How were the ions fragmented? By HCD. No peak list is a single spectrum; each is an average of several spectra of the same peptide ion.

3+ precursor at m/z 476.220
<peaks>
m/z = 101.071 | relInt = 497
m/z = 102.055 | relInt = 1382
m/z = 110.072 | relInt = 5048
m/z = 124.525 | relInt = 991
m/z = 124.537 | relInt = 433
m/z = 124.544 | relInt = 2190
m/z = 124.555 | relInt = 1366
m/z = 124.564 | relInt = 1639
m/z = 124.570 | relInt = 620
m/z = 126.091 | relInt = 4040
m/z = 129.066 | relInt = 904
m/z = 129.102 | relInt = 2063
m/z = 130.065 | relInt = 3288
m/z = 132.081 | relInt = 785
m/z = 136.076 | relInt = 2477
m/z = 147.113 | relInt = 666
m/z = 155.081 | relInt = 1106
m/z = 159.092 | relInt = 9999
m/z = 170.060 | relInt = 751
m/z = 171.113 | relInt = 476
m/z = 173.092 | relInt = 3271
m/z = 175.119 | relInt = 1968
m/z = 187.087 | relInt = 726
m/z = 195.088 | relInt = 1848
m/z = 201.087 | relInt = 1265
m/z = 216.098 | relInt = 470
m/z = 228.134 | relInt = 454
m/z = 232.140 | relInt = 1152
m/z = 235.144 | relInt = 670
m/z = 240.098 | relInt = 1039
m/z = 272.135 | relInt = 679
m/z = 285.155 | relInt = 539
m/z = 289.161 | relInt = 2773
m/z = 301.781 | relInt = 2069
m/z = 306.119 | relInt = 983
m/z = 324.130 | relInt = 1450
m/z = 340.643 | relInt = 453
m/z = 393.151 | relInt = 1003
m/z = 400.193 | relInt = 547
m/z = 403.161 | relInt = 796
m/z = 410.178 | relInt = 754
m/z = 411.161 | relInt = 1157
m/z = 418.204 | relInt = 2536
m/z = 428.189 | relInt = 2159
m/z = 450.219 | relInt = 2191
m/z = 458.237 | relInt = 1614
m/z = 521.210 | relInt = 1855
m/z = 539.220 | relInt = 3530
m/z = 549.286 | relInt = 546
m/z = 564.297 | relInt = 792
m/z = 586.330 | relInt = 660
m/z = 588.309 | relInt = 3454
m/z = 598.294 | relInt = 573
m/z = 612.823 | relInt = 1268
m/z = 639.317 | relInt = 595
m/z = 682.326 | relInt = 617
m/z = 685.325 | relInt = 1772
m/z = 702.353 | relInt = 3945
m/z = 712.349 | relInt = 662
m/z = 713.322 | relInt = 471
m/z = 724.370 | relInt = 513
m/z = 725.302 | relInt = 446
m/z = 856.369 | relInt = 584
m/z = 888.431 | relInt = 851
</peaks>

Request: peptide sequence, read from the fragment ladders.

Precursor m/z 476.220, charge 3+, neutral mass 1425.638 Da.

y series (read from the C-terminus; start 19.018, water plus a proton):
y1 175.119: +156.101 = R
y2 289.161: +114.042 = N
y3 418.204: +129.043 = E
y ion 588.309: +170.105 = a gap that may be A + V, or G + L/I (this step gives no order)
y ion 702.353: +114.044 = N
y ion 888.431: +186.078 = W
Last y -> MH+ (whole peptide): 538.21 = a gap, left open

The b-ion series, read from the N-terminus, with a start of 1.007 (one proton):
b2 195.088: +194.081 = a gap that may be G + H (this step gives no order)
b3 324.130: +129.042 = E
b4 411.161: +87.031 = S
b5 539.220: +128.059 = Q
b6 725.302: +186.082 = W

Sequence with mass gaps: {194.081}ESQWN{170.105}ENR.

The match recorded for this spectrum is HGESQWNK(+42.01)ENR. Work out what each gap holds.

194.081 Da is HG, whose residues add up to 194.080.
170.105 Da is K(+42.01), whose residues add up to 170.106.
Calculated mass 1425.639 Da; observed 1425.638 Da.

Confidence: almost certain, 99%
Peak annotations: y1 = 175.119, y2 = 289.161, y3 = 418.204, y4 = 588.309, y5 = 702.353, y6 = 888.431, b2 = 195.088, b3 = 324.130, b4 = 411.161, b5 = 539.220, b6 = 725.302, y2-NH3 = 272.135, y3-H2O = 400.193, y5-NH3 = 685.325, b3-H2O = 306.119, b4-H2O = 393.151, b5-H2O = 521.210, SQ internal = 216.098, NK(+42.01) internal = 285.155, Q immonium = 101.071, E immonium = 102.055, H immonium = 110.072, K(ac)-NH3 immonium = 126.091, W immonium = 159.092